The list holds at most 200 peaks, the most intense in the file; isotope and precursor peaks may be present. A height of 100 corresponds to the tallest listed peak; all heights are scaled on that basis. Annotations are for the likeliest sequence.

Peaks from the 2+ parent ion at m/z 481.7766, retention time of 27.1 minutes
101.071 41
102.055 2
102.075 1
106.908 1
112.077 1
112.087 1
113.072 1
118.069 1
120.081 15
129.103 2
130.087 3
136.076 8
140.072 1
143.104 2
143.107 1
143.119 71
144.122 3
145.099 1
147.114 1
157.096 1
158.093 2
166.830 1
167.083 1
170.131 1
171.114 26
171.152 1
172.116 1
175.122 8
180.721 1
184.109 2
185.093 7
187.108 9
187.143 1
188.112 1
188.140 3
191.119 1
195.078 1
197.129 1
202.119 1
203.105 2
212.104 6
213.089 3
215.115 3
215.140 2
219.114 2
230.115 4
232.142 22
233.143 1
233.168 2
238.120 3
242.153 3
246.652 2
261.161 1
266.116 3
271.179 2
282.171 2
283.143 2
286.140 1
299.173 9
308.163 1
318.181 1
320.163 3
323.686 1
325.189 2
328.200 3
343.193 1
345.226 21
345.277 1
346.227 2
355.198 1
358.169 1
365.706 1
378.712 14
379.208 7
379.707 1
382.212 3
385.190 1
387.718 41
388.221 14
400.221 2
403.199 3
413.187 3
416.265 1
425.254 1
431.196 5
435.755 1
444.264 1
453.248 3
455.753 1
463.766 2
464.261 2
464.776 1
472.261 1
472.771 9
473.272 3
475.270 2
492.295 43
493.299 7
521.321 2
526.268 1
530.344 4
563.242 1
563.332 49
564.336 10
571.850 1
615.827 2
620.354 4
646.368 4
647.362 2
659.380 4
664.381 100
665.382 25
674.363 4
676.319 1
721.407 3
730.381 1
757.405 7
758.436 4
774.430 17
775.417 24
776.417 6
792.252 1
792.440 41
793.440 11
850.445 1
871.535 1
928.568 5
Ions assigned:
mz,ion
175.122,y1
232.142,y2
345.226,y3
492.295,y4
246.652,y4 2+
563.332,y5
282.171,y5 2+
664.381,y6
792.440,y7
171.114,b2
299.173,b3
400.221,b4
158.093,y1-NH3
215.115,y2-NH3
328.200,y3-NH3
475.270,y4-NH3
646.368,y6-H2O
323.686,y6-H2O 2+
774.430,y7-H2O
775.417,y7-NH3
387.718,y7-H2O 2+
444.264,y8-H2O 2+
382.212,b4-H2O
453.248,b5-H2O
143.119,a2
271.179,a3
472.771,p-H2O 2+
191.119,internal-AF-CO
202.119,internal-QT-CO
212.104,internal-QT-H2O
219.114,internal-AF
230.115,internal-QT
242.153,internal-LQ
261.161,internal-FL
318.181,internal-FLG
320.163,internal-TAF
101.071,immonium Q
112.087,immonium R-NH3
120.081,immonium F
102.075,immonium Q M+1
144.122,a2 M+1
172.116,b2 M+1
233.143,y2 M+1
346.227,y3 M+1
388.221,y7-H2O 2+ M+1
473.272,p-H2O 2+ M+1
493.299,y4 M+1
564.336,y5 M+1
665.382,y6 M+1
776.417,y7-NH3 M+1
793.440,y7 M+1
Possible identities:
#1 GLQTAFLGR (0.99)
Chemical formula: C43H71N13O12 | Calculated mass: 961.5345 Da | Precursor error: +4.3 ppm | Protein: Bifunctional ligase/repressor BirA (birA, A0A1M6JX15) | Position in protein: 72-80

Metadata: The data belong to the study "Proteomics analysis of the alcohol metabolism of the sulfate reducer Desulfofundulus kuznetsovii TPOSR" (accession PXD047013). The biological material was derived from Desulfofundulus sp. TPOSR. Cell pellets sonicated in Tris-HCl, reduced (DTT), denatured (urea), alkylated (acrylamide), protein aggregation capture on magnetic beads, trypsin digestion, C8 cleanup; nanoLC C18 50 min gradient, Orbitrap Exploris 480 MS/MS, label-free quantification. Digest: trypsin. Acquired on Orbitrap Exploris 480 with HCD.